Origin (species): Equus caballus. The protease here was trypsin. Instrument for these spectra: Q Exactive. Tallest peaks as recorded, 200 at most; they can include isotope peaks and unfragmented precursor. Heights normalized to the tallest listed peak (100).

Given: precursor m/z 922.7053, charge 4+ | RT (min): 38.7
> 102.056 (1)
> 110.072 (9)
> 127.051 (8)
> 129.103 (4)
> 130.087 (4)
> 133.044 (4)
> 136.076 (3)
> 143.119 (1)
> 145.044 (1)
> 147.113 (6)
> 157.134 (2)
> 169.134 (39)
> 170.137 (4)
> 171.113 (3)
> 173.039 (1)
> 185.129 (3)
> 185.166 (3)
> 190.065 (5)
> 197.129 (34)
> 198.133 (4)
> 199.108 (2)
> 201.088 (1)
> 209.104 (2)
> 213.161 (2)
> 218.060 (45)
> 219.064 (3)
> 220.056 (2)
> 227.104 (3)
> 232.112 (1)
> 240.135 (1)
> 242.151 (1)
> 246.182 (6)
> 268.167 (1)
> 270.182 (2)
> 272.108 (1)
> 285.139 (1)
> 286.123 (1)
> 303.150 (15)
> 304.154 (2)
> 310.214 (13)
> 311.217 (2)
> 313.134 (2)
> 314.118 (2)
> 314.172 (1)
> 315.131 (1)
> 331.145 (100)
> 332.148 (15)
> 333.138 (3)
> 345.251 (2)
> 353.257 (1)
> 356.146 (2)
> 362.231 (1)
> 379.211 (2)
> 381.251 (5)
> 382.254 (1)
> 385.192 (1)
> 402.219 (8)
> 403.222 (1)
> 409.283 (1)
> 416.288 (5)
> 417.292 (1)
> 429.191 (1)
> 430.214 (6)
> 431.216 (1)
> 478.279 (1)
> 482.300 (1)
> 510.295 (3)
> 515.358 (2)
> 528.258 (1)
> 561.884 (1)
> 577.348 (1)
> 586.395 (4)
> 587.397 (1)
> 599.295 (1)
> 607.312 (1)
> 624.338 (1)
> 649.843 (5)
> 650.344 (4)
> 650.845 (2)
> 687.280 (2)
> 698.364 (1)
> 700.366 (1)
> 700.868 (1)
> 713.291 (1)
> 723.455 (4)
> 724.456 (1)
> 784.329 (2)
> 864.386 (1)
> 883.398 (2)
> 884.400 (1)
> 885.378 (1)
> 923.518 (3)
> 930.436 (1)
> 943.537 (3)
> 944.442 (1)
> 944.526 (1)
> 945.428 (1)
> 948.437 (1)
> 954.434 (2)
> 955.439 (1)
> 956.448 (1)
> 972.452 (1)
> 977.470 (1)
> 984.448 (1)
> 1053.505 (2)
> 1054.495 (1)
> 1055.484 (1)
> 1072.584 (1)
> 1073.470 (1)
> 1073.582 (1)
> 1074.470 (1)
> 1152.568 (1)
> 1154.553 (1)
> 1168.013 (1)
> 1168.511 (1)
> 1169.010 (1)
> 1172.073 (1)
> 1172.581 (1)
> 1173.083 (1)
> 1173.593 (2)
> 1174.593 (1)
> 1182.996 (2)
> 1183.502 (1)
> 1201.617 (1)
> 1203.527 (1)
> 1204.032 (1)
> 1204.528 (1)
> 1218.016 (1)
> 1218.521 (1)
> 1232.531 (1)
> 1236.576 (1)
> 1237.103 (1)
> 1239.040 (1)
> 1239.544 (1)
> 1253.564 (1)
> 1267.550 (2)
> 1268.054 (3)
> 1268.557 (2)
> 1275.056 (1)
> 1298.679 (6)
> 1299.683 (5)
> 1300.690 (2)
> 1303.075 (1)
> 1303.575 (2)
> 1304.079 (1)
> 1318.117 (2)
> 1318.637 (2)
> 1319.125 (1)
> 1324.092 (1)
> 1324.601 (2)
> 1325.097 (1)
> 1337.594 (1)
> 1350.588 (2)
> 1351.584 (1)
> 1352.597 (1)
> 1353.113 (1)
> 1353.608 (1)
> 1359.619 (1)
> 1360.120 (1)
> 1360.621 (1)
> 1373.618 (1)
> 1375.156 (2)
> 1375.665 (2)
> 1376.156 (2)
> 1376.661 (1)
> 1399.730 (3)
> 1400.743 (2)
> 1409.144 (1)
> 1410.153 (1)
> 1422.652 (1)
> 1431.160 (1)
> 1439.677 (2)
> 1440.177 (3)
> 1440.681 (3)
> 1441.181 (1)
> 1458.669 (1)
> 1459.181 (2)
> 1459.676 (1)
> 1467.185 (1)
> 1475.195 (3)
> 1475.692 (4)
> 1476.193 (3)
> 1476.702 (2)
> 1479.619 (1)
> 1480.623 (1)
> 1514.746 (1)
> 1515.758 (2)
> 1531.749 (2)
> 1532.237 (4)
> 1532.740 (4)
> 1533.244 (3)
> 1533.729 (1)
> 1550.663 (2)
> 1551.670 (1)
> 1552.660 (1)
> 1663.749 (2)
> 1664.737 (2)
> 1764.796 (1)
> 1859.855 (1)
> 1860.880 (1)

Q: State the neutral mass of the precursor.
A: With 1.00728 as the proton mass, (m/z − 1.00728) × 4 = 3686.792 Da.

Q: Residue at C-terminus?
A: Lysine (K)

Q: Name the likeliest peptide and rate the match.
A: C[+57.0215]GLVPVLAENYETRPGSAC[+57.0215]VDTPEEGYHAVAVVK, 0.99

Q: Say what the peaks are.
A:
- imm(E), 102.056
- imm(H), 110.072
- y(1)-H2O, 129.103
- y(1)-NH3, 130.087
- a(1), 133.044
- imm(Y), 136.076
- int(GL-CO), 143.119
- y(1), 147.113
- int(LA-CO), 157.134
- int(VP-CO), 169.134
- int(VP-CO) isotope, 170.137
- int(GL), 171.113
- int(LA), 185.129
- int(LV-CO), 185.166
- a(2), 190.065
- int(VP), 197.129
- int(VP) isotope, 198.133
- int(TP), 199.108
- int(AE), 201.088
- int(HA), 209.104
- int(LV), 213.161
- b(2), 218.060
- b(2) isotope, 219.064
- int(PE), 227.104
- int(AVA), 242.151
- y(2), 246.182
- int(GLV), 270.182
- a(3), 303.150
- a(3) isotope, 304.154
- int(LVP), 310.214
- int(LVP) isotope, 311.217
- b(3)-H2O, 313.134
- int(LAE), 314.172
- int(AEN), 315.131
- b(3), 331.145
- b(3) isotope, 332.148
- y(3), 345.251
- int(PEE), 356.146
- y(7)(2+), 362.231
- int(HAVA), 379.211
- int(PVLA), 381.251
- int(PVLA) isotope, 382.254
- a(4), 402.219
- a(4) isotope, 403.222
- int(LVPV), 409.283
- y(4), 416.288
- y(4) isotope, 417.292
- int(GYHA), 429.191
- b(4), 430.214
- b(4) isotope, 431.216
- int(PVLAE), 510.295
- y(5), 515.358
- y(6), 586.395
- y(6) isotope, 587.397
- int(PVLAEN), 624.338
- y(12)(2+), 649.843
- y(12)(2+) isotope, 650.344
- y(12)(2+) 2nd isotope, 650.845
- y(13)(2+), 700.366
- y(13)(2+) isotope, 700.868
- int(PEEGYH), 713.291
- y(7), 723.455
- y(7) isotope, 724.456
- y(9), 943.537
- y(10), 1072.584
- y(10) isotope, 1073.582
- y(22)(2+), 1172.073
- y(22)(2+) isotope, 1172.581
- y(22)(2+) 2nd isotope, 1173.083
- y(22)(2+) 3rd isotope, 1173.593
- y(11), 1201.617
- y(12), 1298.679
- y(12) isotope, 1299.683
- y(12) 2nd isotope, 1300.690
- y(25)(2+), 1375.156
- y(25)(2+) isotope, 1375.665
- y(25)(2+) 2nd isotope, 1376.156
- y(25)(2+) 3rd isotope, 1376.661
- y(13), 1399.730
- y(13) isotope, 1400.743
- y(26)-NH3(2+), 1431.160
- y(26)(2+), 1439.677
- y(26)(2+) isotope, 1440.177
- y(26)(2+) 2nd isotope, 1440.681
- y(26)(2+) 3rd isotope, 1441.181
- y(27)(2+), 1475.195
- y(27)(2+) isotope, 1475.692
- y(27)(2+) 2nd isotope, 1476.193
- y(27)(2+) 3rd isotope, 1476.702
- y(14), 1514.746
- y(14) isotope, 1515.758
- y(28)(2+), 1531.749
- y(28)(2+) isotope, 1532.237
- y(28)(2+) 2nd isotope, 1532.740
- y(28)(2+) 3rd isotope, 1533.244